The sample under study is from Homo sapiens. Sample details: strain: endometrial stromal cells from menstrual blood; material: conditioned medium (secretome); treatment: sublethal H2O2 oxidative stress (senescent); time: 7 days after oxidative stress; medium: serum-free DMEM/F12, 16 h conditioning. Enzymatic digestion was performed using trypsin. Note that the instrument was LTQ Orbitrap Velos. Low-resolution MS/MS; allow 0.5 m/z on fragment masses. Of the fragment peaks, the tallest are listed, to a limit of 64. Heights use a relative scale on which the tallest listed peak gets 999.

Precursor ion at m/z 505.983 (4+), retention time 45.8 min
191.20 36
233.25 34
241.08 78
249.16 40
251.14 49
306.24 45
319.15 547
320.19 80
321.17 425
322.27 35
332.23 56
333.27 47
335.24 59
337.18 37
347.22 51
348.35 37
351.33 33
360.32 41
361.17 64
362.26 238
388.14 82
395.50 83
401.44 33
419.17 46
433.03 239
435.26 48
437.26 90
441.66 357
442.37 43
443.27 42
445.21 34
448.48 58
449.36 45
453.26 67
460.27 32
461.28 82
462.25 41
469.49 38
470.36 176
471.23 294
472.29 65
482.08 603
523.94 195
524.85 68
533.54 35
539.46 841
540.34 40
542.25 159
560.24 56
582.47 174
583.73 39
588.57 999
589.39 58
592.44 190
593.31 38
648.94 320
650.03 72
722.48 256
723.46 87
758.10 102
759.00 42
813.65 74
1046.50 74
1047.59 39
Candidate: FTQAKFDSEM[Oxidation]PC[Carbamidomethyl]ETVSK, tentative, 40% or anything else, tentative, 60%
Precursor neutral mass: 2019.903 Da
Annotation: 249.16 b2 +FT, 362.26 b6²⁺ or y6²⁺, 592.44 y10²⁺ or b10-H2O²⁺